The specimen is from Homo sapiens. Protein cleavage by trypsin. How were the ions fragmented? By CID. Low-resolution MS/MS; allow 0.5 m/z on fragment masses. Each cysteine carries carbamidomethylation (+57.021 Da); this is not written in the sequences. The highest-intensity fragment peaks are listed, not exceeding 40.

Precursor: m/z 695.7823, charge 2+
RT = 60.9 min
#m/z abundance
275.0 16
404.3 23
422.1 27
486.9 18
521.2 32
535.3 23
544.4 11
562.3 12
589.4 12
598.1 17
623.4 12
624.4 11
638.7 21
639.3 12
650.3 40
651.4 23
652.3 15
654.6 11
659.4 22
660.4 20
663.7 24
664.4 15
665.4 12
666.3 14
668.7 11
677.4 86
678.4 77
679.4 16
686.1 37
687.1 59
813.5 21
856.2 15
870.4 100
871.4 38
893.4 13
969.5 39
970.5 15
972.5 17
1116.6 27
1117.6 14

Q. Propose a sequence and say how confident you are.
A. NCM(ox)VGYDMGATR [0.99]

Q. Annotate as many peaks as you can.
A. 870.4 = y8, 687.1 = prec-H2O^2, 650.3 = y6, 969.5 = y9, 871.4 = y8 isotope, 521.2 = b4, 1116.6 = y10, 422.1 = b3, 404.3 = y4, 535.3 = y5, 813.5 = y7, 275.0 = b2, 970.5 = y9 isotope, 856.2 = b7, 1117.6 = y10 isotope

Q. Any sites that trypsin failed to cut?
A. Zero.

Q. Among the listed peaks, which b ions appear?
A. b2, b3, b4 and b7.

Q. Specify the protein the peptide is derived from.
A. Inactive carboxypeptidase-like protein X2 (CPXM2, Q8N436), residues 702 to 713.

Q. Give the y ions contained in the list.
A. y4, y5, y6, y7, y8, y9 and y10.